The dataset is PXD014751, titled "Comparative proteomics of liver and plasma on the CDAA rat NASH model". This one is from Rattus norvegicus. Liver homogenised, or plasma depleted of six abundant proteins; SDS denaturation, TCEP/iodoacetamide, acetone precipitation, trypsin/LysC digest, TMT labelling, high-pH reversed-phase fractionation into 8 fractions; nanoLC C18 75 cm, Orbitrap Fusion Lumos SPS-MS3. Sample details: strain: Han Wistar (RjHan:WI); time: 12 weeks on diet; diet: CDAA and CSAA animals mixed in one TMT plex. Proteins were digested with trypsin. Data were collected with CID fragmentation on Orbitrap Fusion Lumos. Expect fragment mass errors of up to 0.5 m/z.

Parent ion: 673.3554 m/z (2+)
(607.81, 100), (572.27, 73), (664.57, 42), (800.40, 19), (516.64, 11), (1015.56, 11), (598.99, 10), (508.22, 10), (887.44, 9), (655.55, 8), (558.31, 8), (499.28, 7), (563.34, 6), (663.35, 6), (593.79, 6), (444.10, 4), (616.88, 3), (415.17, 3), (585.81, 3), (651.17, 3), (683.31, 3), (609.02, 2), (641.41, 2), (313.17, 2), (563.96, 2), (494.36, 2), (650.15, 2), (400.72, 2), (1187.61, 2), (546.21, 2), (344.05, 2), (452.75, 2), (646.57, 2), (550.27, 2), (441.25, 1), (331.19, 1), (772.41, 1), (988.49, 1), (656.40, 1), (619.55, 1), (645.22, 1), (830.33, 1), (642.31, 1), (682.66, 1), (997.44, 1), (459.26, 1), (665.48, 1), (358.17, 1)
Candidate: [TMT6plex]-QGTFHSQQAL
Match confidence: 0.99
Modifications: a TMT 6/10/11-plex tag on the N-terminus
Chemical formula: C56[13C]4H93N16[15N]O18
Calculated monoisotopic mass: 1344.6989 Da
Precursor mass error: -2.0 ppm
Cleavages seen: 7 of 9
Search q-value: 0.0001
Neutral mass: 1344.696 Da
Assigned peaks:
607.81: b9(2+)
572.27: b8(2+)
664.57: parent-H2O(2+)
800.40: b5
1015.56: b7
598.99: b9-H2O(2+)
508.22: b7(2+)
887.44: b6
499.28: b3-NH3
663.35: b4
415.17: b2
683.31: y6
313.17: y3-H2O
331.19: y3
459.26: y4